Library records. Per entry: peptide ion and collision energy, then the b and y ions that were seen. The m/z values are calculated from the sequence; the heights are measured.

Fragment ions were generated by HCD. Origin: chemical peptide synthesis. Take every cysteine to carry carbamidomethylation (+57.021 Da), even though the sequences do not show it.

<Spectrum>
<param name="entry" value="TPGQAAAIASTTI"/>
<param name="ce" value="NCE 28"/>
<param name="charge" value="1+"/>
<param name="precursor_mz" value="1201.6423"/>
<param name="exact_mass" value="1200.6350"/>
<mzs>199.108 233.150 384.188 421.229 455.225 492.266 526.262 597.299 605.350 676.388 710.383 747.425 781.420 818.462 868.452 969.500 1003.542 1070.548 1100.595</mzs>
<intensities>0.020 0.020 0.170 0.010 0.220 0.030 0.300 0.810 0.040 0.040 1.000 0.030 0.550 0.020 0.150 0.100 0.030 0.070 0.050</intensities>
<label>"b2" "y2" "b4" "y4" "b5" "y5" "b6" "b7" "y6" "y7" "b8" "y8" "b9" "y9" "b10" "b11" "y11" "b12" "y12"</label>
</Spectrum>

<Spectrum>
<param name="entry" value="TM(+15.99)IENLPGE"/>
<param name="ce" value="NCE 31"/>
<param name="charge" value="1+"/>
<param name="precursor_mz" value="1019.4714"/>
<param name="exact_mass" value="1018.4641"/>
<mzs>148.060 249.090 302.135 362.174 415.219 491.217 605.260 718.344</mzs>
<intensities>0.050 0.730 0.740 0.450 0.170 0.330 0.500 1.000</intensities>
<label>"y1" "b2" "y3" "b3" "y4" "b4" "b5" "b6"</label>
</Spectrum>

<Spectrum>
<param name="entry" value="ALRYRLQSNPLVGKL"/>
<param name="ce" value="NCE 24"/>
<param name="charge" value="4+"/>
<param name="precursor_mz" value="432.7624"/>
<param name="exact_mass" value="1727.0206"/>
<mzs>132.102 260.197 313.715 317.218 368.209 416.287 451.272 494.788 529.371 551.809 600.336 656.878</mzs>
<intensities>0.010 0.040 0.040 0.080 0.020 0.290 0.020 0.020 0.020 1.000 0.010 0.040</intensities>
<label>"y1" "y2" "y6++" "y3" "b9+++" "y4" "b7++" "b8++" "y5" "b9++" "b10++" "b11++"</label>
</Spectrum>

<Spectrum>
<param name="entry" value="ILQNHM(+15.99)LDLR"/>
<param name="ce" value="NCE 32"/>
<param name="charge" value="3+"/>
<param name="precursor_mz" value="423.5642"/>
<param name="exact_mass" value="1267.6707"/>
<mzs>175.119 227.175 288.203 400.708 403.230 457.729 516.314 521.759 578.301 663.349 800.408 914.451</mzs>
<intensities>0.120 0.060 1.000 0.050 0.050 0.070 0.080 0.030 0.110 0.070 0.070 0.060</intensities>
<label>"y1" "b2" "y2" "y6++" "y3" "y7++" "y4" "y8++" "y9++" "y5" "y6" "y7"</label>
</Spectrum>

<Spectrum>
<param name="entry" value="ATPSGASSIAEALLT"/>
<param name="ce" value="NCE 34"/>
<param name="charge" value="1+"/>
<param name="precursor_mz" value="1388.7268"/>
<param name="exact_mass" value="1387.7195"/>
<mzs>173.092 270.145 414.198 485.235 659.299 772.384 843.421 972.463 1043.500 1156.584</mzs>
<intensities>0.156 0.344 0.594 0.938 0.719 1.000 0.750 0.688 0.688 0.188</intensities>
<label>"b2" "b3" "b5" "b6" "b8" "b9" "b10" "b11" "b12" "b13"</label>
</Spectrum>

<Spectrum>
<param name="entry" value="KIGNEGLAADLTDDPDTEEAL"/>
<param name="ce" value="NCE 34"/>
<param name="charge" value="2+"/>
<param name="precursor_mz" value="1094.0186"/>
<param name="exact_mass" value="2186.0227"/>
<mzs>132.102 203.139 242.186 299.208 332.182 413.251 461.224 485.254 542.293 562.272 592.320 599.315 707.346 712.399 774.352 783.436 813.386 854.473 863.910 969.500 1082.584 1183.632 1298.659 1413.686</mzs>
<intensities>0.670 0.440 0.150 0.110 0.120 0.190 0.040 0.120 0.390 0.050 0.120 0.210 0.090 0.820 0.440 0.780 0.090 0.720 0.050 1.000 0.470 0.230 0.290 0.560</intensities>
<label>"y1" "y2" "b2" "b3" "y3" "b4" "y4" "b10++" "b5" "y5" "b12++" "b6" "b14++" "b7" "y7" "b8" "b16++" "b9" "b17++" "b10" "b11" "b12" "b13" "b14"</label>
</Spectrum>

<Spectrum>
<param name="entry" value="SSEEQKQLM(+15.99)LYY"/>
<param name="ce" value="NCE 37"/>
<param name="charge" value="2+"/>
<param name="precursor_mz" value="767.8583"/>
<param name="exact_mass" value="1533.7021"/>
<mzs>175.071 182.081 304.114 345.145 409.188 433.157 465.730 539.248 561.215 689.310 817.369 930.453 974.502 1077.488</mzs>
<intensities>0.500 0.480 0.300 0.830 0.200 0.450 0.140 0.040 0.360 0.320 1.000 0.700 0.030 0.270</intensities>
<label>"b2" "y1" "b3" "y2" "b7++" "b4" "b8++" "b9++" "b5" "b6" "b7" "b8" "y7" "b9"</label>
</Spectrum>